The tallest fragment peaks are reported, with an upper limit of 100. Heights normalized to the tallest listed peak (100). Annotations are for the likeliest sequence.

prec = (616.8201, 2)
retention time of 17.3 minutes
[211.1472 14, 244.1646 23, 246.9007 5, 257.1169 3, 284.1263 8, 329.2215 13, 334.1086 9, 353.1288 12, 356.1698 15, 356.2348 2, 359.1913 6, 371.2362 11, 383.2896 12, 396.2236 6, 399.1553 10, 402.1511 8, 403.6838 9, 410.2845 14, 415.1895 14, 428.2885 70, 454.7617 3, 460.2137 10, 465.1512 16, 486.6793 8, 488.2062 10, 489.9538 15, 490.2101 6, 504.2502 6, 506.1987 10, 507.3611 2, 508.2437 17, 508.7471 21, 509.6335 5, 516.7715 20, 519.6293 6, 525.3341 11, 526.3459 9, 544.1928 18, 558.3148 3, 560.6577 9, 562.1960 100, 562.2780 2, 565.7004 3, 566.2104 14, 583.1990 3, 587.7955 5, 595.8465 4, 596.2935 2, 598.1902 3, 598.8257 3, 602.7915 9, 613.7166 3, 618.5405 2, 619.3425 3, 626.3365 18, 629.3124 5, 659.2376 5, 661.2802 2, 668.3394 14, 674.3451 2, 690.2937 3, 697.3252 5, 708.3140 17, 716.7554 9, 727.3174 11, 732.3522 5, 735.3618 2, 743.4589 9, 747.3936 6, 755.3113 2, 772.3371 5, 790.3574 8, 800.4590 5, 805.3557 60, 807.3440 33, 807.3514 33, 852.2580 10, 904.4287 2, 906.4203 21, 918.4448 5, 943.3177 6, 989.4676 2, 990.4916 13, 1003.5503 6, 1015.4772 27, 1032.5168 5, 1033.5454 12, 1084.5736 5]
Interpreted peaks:
mz,ion
244.16,y2 +PK
359.19,y3 +D
708.31,y6 +MMS
805.36,y7 +P
904.43,y8 +V
1032.52,y9 +K
516.77,y9++
329.22,b3 +TVK
428.29,b4 +V
525.33,b5 +P
989.47,b9
690.29,y6-H2O
1015.48,y9-NH3
508.24,y9-NH3++
334.11,int. MSD
562.20,int. PMMSD
508.75,y9-NH3++ isotope
Potential peptides: {"TVKVPMMSDPK": "confident, 98%"}
PTMs: none
Precursor mass error: -3.9 ppm
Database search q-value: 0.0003

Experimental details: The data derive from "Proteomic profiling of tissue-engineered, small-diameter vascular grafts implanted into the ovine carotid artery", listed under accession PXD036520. Origin (species): Ovis aries. The protease here was trypsin. MS instrument: timsTOF Pro.